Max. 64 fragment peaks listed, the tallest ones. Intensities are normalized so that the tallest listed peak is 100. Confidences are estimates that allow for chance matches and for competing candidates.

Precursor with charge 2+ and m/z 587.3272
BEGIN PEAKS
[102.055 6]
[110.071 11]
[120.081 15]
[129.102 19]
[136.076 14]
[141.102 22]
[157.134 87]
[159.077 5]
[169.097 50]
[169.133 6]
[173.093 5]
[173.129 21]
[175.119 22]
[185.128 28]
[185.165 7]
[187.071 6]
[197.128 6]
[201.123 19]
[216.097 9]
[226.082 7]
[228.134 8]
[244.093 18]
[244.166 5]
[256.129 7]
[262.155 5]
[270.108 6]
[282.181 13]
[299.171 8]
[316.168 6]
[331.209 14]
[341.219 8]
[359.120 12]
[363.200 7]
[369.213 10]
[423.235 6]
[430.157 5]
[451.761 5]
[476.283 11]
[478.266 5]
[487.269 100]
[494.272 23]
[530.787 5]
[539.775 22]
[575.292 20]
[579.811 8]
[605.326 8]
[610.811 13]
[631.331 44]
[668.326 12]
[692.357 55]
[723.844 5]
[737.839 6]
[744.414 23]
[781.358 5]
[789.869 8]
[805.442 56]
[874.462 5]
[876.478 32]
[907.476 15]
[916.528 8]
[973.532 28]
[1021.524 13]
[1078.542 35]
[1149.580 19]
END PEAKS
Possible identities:
1) LSPALSELSTR | very strong
Theoretical neutral mass: 1172.6401 Da; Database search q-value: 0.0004; Residues whose order the peaks leave open: S9-T10
Fragment ions: immonium E 102.055, a(2) 173.129, y(1) 175.119, b(2) 201.123, internal SPA 256.129, internal PAL 282.181, a(4) 341.219, y(3) 363.200, b(4) 369.213, y(4) 476.283, y(9)-H2O²⁺ 478.266, y(9)²⁺ 487.269, y(10)²⁺ 530.787, y(5) 605.326, y(6) 692.357, y(7) 805.442, y(8) 876.478, y(9) 973.532
Further peaks fit a co-eluting peptide: AINEDAAGNYIHYGVR [z=3] - b(2) 185.128, b(3) 299.171, y(3) 331.209, y(4) 494.272, y(5) 631.331, y(6) 744.414, y(7) 907.476, y(8) 1021.524, y(9) 1078.542, y(10) 1149.580

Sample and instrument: The protease here was trypsin. Acquisition: HCD on Orbitrap Exploris 480.